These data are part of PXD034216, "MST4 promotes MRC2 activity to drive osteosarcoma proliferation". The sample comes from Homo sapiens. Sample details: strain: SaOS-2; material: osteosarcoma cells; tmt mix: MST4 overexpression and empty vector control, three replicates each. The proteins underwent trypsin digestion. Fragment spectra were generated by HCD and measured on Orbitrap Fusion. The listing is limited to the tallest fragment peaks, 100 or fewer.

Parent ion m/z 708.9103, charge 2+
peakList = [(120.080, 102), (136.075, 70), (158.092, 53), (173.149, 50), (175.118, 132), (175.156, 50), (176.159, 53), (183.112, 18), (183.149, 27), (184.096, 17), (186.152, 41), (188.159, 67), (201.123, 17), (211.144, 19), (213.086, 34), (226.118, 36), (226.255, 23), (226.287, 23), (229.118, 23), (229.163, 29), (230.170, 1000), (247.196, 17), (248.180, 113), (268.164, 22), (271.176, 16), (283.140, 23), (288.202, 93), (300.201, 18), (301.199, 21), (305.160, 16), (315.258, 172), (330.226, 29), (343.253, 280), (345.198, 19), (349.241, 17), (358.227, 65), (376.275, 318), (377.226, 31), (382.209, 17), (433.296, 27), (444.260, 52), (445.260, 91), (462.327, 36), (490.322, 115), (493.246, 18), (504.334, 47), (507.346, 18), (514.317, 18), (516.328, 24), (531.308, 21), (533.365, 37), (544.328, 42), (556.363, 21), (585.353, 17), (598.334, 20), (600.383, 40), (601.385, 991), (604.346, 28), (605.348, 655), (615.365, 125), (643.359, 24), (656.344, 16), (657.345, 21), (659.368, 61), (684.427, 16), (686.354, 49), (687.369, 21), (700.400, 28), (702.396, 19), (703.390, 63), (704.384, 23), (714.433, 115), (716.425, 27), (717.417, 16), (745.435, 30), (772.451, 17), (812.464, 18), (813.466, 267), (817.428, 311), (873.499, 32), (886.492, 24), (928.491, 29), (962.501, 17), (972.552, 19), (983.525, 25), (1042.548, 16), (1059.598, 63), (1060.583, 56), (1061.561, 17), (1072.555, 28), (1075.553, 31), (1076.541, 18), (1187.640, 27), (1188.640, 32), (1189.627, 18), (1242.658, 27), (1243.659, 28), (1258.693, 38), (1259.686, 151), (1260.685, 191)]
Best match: (+229.16)-QSVAVPLGNFR
Confidence: 90%
Mods: a TMT 6/10/11-plex tag on the N-terminus
Formula: C61[13C]4H106N17[15N]O17
Monoisotopic mass: 1415.8088 Da
Intensity explained: 27%
Measured neutral mass: 1415.806 Da
Order not shown by the fragments: P6-L7, G8-F10
Fragment annotation: 120.080 = F immonium, 158.092 = y1-NH3, 175.118 = y1, 230.170 = intact tag, 305.160 = y2-NH3, 358.227 = b1, 445.260 = b2, 493.246 = y4, 516.328 = a3, 544.328 = b3, 598.334 = b4-NH3, 615.365 = b4, 686.354 = y6-NH3, 700.400 = precursor-NH3++, 703.390 = y6, 714.433 = b5, 873.499 = y8, 972.552 = y9, 1059.598 = y10